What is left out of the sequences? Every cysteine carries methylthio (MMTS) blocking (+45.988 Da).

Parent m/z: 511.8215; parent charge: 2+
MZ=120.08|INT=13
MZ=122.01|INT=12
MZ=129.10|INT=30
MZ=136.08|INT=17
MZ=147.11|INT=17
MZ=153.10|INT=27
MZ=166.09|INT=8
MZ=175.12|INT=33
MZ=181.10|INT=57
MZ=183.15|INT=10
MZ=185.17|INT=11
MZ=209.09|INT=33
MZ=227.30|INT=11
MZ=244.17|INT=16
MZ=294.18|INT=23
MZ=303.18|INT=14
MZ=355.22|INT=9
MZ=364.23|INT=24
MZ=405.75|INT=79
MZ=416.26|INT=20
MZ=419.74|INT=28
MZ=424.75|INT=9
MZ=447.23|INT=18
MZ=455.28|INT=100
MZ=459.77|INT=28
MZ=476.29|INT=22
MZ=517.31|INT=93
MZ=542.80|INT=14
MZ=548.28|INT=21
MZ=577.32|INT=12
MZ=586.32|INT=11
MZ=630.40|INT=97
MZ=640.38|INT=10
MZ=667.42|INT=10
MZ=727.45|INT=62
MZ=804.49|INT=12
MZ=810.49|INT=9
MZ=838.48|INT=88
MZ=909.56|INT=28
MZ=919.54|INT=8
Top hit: LVT[-18.0106]PLTLQR (probable)
Modifications: dehydration on T3
Chemical formula: C47H83N13O12
Calculated mass: 1021.6284 Da
Error: +0.0 ppm
Matched intensity: 60%
Measured neutral mass: 1021.628 Da
Order taken from the database: none
Peak annotations: 175.12 = y(1), 303.18 = y(2), 416.26 = y(3), 517.31 = y(4), 630.40 = y(5), 727.45 = y(6), 364.23 = y(6)(2+), 810.49 = y(7), 405.75 = y(7)(2+), 909.56 = y(8), 455.28 = y(8)(2+), 355.22 = y(6)-H2O(2+), 185.17 = a(2), 153.10 = int T[-18.0106]P-CO, 181.10 = int T[-18.0106]P, 294.18 = int T[-18.0106]PL

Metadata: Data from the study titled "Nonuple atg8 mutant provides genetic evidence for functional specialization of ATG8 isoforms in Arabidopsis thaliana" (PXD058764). The material is from Arabidopsis thaliana. Conditions of this sample: strain: Col-0; material: seedlings, 7-day-old; extract: streptavidin pull-down of biotinylated proteins, on-bead trypsin digest. Proteins were digested with trypsin. Instrument and fragmentation method: Orbitrap Exploris 480, HCD.